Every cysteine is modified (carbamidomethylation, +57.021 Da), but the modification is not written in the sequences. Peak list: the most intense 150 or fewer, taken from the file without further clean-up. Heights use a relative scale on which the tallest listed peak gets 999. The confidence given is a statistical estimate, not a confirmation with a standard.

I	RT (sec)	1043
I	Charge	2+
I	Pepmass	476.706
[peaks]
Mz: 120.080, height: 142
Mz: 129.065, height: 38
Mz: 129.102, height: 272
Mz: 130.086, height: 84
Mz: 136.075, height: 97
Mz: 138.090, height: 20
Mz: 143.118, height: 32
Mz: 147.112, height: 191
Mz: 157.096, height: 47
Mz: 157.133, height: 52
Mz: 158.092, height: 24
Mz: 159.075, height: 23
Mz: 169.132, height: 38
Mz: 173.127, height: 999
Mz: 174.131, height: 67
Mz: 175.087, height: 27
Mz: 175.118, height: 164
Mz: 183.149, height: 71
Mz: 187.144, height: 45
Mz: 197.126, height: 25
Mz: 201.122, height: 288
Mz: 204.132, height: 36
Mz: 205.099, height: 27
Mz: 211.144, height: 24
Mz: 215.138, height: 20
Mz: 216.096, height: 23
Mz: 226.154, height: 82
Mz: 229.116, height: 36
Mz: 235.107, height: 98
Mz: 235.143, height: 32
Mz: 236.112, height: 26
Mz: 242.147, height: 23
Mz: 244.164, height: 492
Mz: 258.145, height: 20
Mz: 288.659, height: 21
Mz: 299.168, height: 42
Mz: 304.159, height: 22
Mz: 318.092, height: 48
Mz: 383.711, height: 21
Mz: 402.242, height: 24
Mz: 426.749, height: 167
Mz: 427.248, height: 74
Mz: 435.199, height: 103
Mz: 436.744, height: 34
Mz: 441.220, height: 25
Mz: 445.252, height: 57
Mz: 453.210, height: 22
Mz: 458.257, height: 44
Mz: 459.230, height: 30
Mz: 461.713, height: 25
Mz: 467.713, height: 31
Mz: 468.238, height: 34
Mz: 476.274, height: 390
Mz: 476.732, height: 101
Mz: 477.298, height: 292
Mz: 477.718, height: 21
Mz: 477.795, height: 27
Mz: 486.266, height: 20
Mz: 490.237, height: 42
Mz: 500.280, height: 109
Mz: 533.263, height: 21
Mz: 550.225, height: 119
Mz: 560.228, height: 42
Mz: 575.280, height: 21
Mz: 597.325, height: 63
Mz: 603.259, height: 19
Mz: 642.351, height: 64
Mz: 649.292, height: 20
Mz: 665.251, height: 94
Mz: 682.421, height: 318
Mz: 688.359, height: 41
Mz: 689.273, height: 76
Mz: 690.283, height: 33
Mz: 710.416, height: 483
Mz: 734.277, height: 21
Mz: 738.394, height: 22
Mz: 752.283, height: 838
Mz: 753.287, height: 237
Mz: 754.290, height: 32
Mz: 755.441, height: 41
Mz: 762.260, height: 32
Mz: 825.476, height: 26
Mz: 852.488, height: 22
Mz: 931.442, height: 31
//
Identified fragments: y1 (175.118) | y2 (304.159) | y3 (435.199) | y4 (550.225) | y5 (665.251) | y6 (752.283) | b2 (201.122) | y1-17 (158.092) | y6-18 (734.277) | a2 (173.127) | int. SDD (318.092) | a2+i (174.131) | y6+i (753.287) | y6+2i (754.290)
Putative peptide: SLSDDMER
Assignment confidence: 0.99
Alternative assignments: none
Mods: none
Bonds covered: 6 of 7
Protein match: Hypersensitive to pore-forming toxin protein 40 (hpo-40, Q23647)
Location: 121-128
Observed mass: 951.397 Da
Order taken from the database: S1-L2

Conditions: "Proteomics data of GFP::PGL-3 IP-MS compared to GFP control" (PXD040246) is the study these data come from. This one is from Caenorhabditis elegans. Experimental condition: material: embryos; treatment: heat stress (26 °C); extract: GFP-Trap immunoprecipitation. The proteins were cleaved with trypsin. Mass spectrometer: Orbitrap Exploris 480. Fragmentation method: HCD.